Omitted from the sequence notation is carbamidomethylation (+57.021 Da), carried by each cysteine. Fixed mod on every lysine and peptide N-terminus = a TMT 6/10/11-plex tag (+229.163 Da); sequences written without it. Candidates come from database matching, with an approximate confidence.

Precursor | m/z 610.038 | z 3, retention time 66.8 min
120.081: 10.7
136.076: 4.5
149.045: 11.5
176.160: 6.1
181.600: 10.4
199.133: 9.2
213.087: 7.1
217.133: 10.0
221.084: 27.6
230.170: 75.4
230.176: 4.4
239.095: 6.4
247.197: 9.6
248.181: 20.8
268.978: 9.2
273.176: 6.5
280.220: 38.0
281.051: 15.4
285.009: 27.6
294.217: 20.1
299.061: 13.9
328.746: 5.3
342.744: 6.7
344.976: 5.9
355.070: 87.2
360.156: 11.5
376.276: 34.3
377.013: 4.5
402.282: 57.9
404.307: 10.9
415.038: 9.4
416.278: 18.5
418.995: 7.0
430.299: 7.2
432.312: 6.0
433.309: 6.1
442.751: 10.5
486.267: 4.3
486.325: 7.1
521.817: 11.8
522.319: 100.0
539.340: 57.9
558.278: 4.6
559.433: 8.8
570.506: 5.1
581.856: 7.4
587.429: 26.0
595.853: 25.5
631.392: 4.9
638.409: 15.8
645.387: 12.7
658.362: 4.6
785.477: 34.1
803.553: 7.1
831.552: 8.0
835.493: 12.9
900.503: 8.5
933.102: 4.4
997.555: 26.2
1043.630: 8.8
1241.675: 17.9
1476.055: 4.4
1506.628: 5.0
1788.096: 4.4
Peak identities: 522.319 = b5^2+; 230.170 = tag ion; 539.340 = y2; 376.276 = y1; 785.477 = y4; 997.555 = y6; 587.429 = b1; 595.853 = b6^2+; 294.217 = b1^2+; 416.278 = b3^2+; 1241.675 = y8; 638.409 = y3; 645.387 = b7^2+; 360.156 = FPD internal; 120.081 = immonium F; 1043.630 = b5; 559.433 = a1; 900.503 = y5; 831.552 = b3; 213.087 = PD internal; 803.553 = a3; 342.744 = b2^2+; 136.076 = immonium Y
Candidates, best first:
- KPFPDFVYK	confident, 99%
Intensity explained: 51%; Bonds covered: 8 of 8; Taxon: Rattus norvegicus; Order not fixed by the main ion series: none

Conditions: The specimen is from Rattus norvegicus. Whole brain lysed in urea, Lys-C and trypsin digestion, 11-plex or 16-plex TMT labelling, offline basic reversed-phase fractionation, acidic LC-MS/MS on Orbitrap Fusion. The peptides result from digestion with trypsin. Which instrument and fragmentation? Orbitrap Fusion and HCD.